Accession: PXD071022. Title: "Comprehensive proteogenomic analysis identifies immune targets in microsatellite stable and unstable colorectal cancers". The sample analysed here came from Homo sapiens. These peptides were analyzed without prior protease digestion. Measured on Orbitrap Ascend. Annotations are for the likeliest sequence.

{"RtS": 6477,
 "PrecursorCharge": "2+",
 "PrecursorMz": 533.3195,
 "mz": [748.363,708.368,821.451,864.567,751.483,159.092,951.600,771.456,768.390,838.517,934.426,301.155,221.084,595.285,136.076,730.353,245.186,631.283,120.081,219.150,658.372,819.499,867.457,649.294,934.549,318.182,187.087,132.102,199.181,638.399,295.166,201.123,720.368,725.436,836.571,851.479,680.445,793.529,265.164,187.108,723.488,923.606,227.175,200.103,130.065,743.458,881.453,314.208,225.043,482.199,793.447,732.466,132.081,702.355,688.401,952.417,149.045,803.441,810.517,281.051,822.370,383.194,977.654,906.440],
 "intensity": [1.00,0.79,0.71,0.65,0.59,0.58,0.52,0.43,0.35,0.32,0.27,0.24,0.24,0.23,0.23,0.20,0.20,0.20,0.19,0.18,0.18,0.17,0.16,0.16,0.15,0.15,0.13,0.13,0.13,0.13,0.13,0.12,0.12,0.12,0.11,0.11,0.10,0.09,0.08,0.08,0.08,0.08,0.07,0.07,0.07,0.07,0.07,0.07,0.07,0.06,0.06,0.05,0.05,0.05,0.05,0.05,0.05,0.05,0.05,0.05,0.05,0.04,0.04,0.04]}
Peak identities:
132.102: y1
245.186: y2
482.199: b4
595.285: b5
708.368: b6
821.451: b7
227.175: y2-H2O
803.441: b7-H2O
Putative peptide: SHEQIILLL - leaning, 70%; alternatively SHQEILILL - doubtful, 20%
Different peptides fit this precursor.
Neutral mass: 1064.624 Da